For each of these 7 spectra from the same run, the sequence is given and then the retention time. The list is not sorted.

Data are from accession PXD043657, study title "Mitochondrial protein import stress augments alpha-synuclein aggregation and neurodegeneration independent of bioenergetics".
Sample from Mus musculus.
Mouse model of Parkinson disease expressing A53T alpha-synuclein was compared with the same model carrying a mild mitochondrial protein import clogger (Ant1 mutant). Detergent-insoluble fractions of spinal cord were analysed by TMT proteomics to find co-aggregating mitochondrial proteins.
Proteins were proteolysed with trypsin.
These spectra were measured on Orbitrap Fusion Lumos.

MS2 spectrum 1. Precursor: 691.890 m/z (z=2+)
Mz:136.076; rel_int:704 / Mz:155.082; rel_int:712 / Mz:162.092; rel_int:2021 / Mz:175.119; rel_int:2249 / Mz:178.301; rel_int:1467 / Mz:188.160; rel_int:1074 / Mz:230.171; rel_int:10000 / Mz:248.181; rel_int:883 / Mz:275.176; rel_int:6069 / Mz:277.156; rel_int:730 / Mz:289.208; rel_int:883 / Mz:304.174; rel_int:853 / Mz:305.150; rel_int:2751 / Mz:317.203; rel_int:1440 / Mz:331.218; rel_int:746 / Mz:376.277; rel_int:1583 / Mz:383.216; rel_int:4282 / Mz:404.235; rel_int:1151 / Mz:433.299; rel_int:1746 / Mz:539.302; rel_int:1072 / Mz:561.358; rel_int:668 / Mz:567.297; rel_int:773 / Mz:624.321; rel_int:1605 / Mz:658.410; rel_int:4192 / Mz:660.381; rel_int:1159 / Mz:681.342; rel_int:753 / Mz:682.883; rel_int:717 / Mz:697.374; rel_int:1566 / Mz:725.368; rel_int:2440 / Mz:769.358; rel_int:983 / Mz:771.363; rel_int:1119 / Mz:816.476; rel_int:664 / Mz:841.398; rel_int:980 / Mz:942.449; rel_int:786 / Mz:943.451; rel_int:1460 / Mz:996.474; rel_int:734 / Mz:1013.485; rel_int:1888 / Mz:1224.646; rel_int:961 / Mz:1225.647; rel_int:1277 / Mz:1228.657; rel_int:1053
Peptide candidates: {"(+229.16)-SSYGTPQGK(+229.16)": 0.99}
Peak labels: y(1) +K(+229.16) (376.277); y(2) +G (433.299); y(3) +Q (561.358); y(4) +P (658.410); y(6) +GT (816.476); b(1) +(+229.16)-S (317.203); b(2) +S (404.235); b(3) +Y (567.297); b(4) +G (624.321); b(5) +T (725.368); a(1) (289.208); a(3) (539.302); a(5) (697.374); p-H2O²⁺ (682.883); imm(Y) (136.076); cleaved tag (230.171)
Recorded at 39.8 min

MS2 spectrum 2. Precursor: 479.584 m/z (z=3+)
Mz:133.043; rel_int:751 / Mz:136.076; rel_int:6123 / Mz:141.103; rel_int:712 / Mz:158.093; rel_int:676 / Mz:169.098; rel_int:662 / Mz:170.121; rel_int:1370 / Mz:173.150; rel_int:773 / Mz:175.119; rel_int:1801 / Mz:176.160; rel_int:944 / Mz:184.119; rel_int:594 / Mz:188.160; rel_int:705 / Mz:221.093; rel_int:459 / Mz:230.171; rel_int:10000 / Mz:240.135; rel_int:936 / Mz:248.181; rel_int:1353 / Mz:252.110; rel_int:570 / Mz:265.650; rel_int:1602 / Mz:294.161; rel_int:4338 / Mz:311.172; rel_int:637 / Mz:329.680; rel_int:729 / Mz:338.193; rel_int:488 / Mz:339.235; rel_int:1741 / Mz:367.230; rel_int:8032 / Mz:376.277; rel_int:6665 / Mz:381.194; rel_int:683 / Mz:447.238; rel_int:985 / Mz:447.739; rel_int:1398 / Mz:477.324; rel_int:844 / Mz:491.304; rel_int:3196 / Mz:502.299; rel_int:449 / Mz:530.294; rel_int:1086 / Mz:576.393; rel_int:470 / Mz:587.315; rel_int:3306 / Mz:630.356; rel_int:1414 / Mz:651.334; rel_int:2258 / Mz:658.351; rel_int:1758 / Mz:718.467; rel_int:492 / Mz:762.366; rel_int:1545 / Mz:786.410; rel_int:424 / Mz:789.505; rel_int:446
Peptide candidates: {"(+229.16)-HYGAQC(+57.02)DK(+229.16)": 0.99}
Peak labels: y(1) +K(+229.16) (376.277); y(2) +D (491.304); y(3) +C(+57.02) (651.334); b(1) +(+229.16)-H (367.230); b(1)²⁺ (184.119); b(2) +Y (530.294); b(2)²⁺ (265.650); b(3) +G (587.315); b(3)²⁺ (294.161); b(4) +A (658.351); b(4)²⁺ (329.680); b(5) +Q (786.410); y(4)-NH3 (762.366); y(4)-H2O²⁺ (381.194); a(1) (339.235); a(2) (502.299); a(4) (630.356); internal-YG (221.093); imm(C(cam)) (133.043); imm(Y) (136.076); cleaved tag (230.171)
Recorded at 23.9 min

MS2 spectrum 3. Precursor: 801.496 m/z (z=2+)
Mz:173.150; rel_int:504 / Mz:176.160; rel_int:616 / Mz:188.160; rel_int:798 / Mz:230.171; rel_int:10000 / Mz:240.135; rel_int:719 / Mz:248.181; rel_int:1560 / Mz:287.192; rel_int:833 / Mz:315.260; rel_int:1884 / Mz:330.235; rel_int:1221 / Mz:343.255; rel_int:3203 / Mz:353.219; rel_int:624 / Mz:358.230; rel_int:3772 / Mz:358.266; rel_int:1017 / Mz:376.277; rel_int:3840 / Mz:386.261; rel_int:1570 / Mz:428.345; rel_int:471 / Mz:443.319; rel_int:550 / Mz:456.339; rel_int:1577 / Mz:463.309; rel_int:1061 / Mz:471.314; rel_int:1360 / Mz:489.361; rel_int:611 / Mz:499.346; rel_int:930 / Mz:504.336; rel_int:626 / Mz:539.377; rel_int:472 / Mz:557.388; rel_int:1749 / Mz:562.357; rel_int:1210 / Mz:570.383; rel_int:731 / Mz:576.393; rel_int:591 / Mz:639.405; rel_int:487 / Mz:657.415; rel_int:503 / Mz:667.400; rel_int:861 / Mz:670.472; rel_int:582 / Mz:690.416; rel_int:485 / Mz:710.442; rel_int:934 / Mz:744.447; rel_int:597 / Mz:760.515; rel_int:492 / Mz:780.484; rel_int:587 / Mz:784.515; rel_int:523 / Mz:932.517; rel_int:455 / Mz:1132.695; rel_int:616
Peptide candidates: {"(+229.16)-LITINQQWK(+229.16)": 0.99}
Peak labels: y(1) +K(+229.16) (376.277); y(2) +W (562.357); y(3) +Q (690.416); y(5) +NQ (932.517); b(1) +(+229.16)-L (343.255); b(2) +I (456.339); b(3) +T (557.388); b(4) +I (670.472); b(5) +N (784.515); y(1)-H2O (358.266); b(3)-H2O (539.377); a(1) (315.260); a(2) (428.345); cleaved tag (230.171)
Recorded at 94.5 min

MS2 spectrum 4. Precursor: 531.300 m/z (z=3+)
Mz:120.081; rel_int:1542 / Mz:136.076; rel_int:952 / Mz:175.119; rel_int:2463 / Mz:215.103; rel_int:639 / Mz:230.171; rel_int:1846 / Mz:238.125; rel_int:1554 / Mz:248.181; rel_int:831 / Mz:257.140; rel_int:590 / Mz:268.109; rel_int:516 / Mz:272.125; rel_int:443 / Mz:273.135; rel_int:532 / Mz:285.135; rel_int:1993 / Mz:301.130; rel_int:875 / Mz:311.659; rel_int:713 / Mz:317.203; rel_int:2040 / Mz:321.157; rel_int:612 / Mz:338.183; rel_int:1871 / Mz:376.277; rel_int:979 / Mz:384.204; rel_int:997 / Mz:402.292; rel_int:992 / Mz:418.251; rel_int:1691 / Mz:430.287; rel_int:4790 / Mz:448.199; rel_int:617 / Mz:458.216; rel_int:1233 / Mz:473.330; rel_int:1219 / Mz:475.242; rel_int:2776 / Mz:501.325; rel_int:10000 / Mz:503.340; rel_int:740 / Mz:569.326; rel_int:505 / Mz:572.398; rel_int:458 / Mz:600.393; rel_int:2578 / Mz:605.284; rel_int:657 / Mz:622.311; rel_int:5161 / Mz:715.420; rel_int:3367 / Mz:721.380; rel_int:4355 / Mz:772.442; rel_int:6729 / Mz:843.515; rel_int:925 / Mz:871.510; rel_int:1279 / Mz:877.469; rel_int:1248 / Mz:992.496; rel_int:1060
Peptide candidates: {"(+229.16)-SLAVDGVVFHYR": 0.99}
Peak labels: y(1) +R (175.119); y(2) +Y (338.183); y(3) +H (475.242); y(3)²⁺ (238.125); y(4) +F (622.311); y(4)²⁺ (311.659); y(5) +V (721.380); y(7) +GV (877.469); y(8) +D (992.496); b(1) +(+229.16)-S (317.203); b(2) +L (430.287); b(3) +A (501.325); b(4) +V (600.393); b(5) +D (715.420); b(6) +G (772.442); b(7) +V (871.510); y(2)-NH3 (321.157); y(3)-NH3 (458.216); y(4)-NH3 (605.284); a(2) (402.292); a(3) (473.330); a(4) (572.398); a(7) (843.515); internal-VD (215.103); internal-FH-CO (257.140); internal-VDG (272.125); internal-HY-CO (273.135); internal-FH (285.135); internal-HY (301.130); internal-VFH (384.204); internal-FHY (448.199); imm(F) (120.081); imm(Y) (136.076); cleaved tag (230.171)
Recorded at 92.1 min

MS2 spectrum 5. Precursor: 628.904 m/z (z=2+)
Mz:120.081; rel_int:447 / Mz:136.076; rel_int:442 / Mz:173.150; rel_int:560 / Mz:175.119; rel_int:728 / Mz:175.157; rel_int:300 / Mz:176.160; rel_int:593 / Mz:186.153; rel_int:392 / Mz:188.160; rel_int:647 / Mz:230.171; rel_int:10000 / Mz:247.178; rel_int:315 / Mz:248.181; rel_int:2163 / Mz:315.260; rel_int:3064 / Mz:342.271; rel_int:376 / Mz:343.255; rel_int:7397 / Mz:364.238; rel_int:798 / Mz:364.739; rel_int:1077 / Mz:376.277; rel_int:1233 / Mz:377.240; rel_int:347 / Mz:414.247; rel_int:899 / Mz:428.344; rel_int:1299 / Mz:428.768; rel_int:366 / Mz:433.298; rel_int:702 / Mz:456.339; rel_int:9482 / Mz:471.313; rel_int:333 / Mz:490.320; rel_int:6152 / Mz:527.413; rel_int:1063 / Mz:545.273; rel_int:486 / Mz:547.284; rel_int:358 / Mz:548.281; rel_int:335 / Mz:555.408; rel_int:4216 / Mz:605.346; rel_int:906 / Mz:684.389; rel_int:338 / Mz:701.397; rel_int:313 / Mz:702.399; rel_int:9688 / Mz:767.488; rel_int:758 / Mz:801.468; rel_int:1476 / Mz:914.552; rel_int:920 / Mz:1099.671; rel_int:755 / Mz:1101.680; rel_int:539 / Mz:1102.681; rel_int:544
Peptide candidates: {"(+229.16)-LLVPDGGK(+229.16)": 0.99}
Peak labels: y(1) +K(+229.16) (376.277); y(2) +G (433.298); y(3) +G (490.320); y(4) +D (605.346); y(5) +P (702.399); y(6) +V (801.468); y(7) +L (914.552); b(1) +(+229.16)-L (343.255); b(2) +L (456.339); b(3) +V (555.408); b(5) +PD (767.488); y(5)-H2O (684.389); a(1) (315.260); a(2) (428.344); a(3) (527.413); cleaved tag (230.171)
Recorded at 84.2 min

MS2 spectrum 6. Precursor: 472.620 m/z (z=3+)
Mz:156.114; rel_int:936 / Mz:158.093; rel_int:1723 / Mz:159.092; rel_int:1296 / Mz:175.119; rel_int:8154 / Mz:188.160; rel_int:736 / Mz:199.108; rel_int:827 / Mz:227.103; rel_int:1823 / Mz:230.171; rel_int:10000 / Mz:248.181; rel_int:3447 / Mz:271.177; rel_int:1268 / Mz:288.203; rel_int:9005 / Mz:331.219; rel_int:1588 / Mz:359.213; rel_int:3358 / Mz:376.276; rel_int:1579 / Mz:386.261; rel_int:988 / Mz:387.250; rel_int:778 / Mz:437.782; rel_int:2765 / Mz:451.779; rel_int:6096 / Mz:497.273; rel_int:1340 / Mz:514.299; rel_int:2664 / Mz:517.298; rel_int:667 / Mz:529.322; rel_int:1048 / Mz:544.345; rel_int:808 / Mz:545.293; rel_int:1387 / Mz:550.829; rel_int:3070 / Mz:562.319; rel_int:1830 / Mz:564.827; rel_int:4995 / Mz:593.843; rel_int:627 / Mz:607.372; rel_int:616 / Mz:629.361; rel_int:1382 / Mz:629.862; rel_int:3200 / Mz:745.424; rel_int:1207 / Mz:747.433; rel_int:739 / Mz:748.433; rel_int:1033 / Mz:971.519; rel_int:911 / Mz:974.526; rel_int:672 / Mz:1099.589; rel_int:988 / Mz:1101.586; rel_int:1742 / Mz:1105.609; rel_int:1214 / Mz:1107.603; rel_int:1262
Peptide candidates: {"(+229.16)-EWK(+229.16)PEIR": 0.98}
Peak labels: y(1) +R (175.119); y(2) +I (288.203); y(4) +PE (514.299); y(6)²⁺ +WK(+229.16) (529.322); b(1) +(+229.16)-E (359.213); b(2) +W (545.293); b(3)²⁺ +K(+229.16) (451.779); b(5)²⁺ +PE (564.827); y(1)-NH3 (158.093); y(2)-NH3 (271.177); y(4)-NH3 (497.273); a(1) (331.219); a(2) (517.298); internal-PE-CO (199.108); internal-PE (227.103); internal-WK(+229.16) (544.345); imm(W) (159.092); cleaved tag (230.171)
Recorded at 73.7 min

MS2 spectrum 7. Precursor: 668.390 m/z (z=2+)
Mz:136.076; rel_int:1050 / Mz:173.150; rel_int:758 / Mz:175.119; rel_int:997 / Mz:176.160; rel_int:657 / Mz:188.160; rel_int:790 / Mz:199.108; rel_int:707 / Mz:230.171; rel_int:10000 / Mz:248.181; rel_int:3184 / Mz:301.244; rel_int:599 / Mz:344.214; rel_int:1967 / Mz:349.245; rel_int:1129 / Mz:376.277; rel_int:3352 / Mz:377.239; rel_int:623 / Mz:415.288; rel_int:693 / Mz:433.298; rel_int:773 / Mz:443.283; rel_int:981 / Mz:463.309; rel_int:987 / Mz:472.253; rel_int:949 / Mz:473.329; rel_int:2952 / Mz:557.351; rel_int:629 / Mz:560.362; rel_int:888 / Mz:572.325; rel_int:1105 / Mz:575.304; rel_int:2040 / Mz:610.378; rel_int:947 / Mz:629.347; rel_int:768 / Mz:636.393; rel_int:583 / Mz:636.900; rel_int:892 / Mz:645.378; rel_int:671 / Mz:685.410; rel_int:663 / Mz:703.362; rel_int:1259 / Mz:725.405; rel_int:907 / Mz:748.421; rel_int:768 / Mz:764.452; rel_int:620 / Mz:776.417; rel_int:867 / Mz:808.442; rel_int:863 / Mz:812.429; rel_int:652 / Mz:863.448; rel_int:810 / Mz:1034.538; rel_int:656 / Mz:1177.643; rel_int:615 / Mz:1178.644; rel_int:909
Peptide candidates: {"(+229.16)-NVEGFSPK(+229.16)": 0.99}
Peak labels: y(1) +K(+229.16) (376.277); y(2) +P (473.329); y(3) +S (560.362); y(5) +GF (764.452); b(1) +(+229.16)-N (344.214); b(2) +V (443.283); b(3) +E (572.325); b(4) +G (629.347); b(5) +F (776.417); b(6) +S (863.448); a(2) (415.288); a(5) (748.421); cleaved tag (230.171)
Recorded at 71.6 min